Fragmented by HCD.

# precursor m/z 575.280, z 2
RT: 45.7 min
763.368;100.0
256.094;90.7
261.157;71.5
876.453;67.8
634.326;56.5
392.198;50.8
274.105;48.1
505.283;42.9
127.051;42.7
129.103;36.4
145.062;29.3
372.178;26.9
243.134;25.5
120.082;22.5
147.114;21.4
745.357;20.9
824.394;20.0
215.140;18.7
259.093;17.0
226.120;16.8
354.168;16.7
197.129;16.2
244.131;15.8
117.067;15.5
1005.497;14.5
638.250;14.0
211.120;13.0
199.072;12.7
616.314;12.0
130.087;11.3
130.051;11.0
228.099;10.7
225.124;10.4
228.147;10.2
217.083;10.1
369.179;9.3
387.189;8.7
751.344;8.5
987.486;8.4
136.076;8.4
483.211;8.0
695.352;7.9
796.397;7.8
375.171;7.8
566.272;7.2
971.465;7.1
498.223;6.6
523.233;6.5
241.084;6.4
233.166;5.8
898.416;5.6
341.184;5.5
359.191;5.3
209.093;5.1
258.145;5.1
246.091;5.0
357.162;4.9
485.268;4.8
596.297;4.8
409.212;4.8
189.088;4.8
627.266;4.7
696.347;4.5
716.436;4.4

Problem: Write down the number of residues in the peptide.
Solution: The peptide is 10 residues long.

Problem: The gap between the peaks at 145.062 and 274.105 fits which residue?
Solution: The observed gap, 129.043, agrees with the residue mass of glutamate (E), 129.043.

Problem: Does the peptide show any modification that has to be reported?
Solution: No, none to report.

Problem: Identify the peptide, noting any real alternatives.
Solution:
1. GSELEELMNK	99%

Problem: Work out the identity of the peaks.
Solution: y6 763.368, b3-18 256.094, y2 261.157, y7 876.453, y5 634.326, y3 392.198, b3 274.105, y4 505.283, b2-18 127.051, y1-18 129.103, b2 145.062, internal-ELE 372.178, internal-EL 243.134, y1 147.114, y6-18 745.357, internal-EL-28 215.140, internal-EE 259.093, internal-ELE-18 354.168, y2-17 244.131, a2 117.067, y8 1005.497, internal-SE-18 199.072, y5-18 616.314, y1-17 130.087, internal-EL-18 225.124, internal-SE 217.083, b4-18 369.179, b4 387.189, y8-18 987.486, y3-17 375.171, parent-18^2 566.272, b5-18 498.223, internal-EE-18 241.084, a4 359.191, internal-MN 246.091, internal-SE-28 189.088, b6-18 627.266

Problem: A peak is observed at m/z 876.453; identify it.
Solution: The peak at m/z 876.453 belongs to y7, i.e. the last 7 residues (LEELMNK), charge 1+.

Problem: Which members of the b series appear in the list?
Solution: b2, b3 and b4.

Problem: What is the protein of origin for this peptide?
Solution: Epidermal growth factor receptor kinase substrate 8-like protein 2 (EPS8L2, Q9H6S3), residues 694 to 703.